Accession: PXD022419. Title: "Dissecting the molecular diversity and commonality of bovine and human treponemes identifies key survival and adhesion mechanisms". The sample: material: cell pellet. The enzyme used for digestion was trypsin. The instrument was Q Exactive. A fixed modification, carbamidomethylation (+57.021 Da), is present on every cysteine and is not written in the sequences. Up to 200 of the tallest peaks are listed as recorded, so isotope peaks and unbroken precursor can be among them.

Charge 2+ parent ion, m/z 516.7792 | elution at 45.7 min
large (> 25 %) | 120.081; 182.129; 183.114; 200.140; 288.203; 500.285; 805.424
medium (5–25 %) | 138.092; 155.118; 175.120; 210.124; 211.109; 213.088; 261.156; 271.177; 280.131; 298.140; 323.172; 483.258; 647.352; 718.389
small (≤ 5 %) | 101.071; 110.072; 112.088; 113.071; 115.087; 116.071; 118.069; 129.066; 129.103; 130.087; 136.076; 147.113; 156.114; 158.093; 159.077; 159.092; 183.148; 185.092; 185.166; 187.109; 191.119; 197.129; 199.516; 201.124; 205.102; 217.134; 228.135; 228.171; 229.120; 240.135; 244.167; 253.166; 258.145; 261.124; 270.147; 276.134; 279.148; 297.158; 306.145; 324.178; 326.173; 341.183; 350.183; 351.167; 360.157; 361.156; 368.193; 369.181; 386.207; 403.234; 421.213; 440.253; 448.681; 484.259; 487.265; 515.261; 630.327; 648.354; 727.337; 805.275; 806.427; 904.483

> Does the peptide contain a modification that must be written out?
No modification to report.

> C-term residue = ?
Arginine, i.e. R.

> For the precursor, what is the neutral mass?
It is 1031.544 Da, since (m/z − 1.00728) × 2 gives that value.

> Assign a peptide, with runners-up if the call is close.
{"QVSAFPDLR": 0.99}

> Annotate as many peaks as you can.
175.12: y1
288.20: y2
403.23: y3
500.29: y4
647.35: y5
718.39: y6
805.42: y7
904.48: y8
228.14: b2
386.21: b4
630.33: b6
158.09: y1-NH3
271.18: y2-NH3
483.26: y4-NH3
210.12: b2-H2O
211.11: b2-NH3
297.16: b3-H2O
298.14: b3-NH3
368.19: b4-H2O
369.18: b4-NH3
727.34: b7-H2O
101.07: a1
200.14: a2
159.08: int. SA
185.09: int. PD-CO
187.11: int. VS
201.12: int. DL-CO
213.09: int. PD
229.12: int. DL
240.14: int. VSA-H2O
258.15: int. VSA
306.15: int. SAF
326.17: int. PDL
360.16: int. FPD
112.09: imm R-NH3
120.08: imm F
484.26: y4-NH3 iso1
648.35: y5 iso1
806.43: y7 iso1

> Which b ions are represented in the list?
b2, b4 and b6.

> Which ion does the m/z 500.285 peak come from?
The annotation at m/z 500.285 is y4, which stands for the last 4 residues (PDLR), charge 1+.

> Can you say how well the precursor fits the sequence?
With a calculated m/z of 516.7773, the error comes to +3.7 ppm.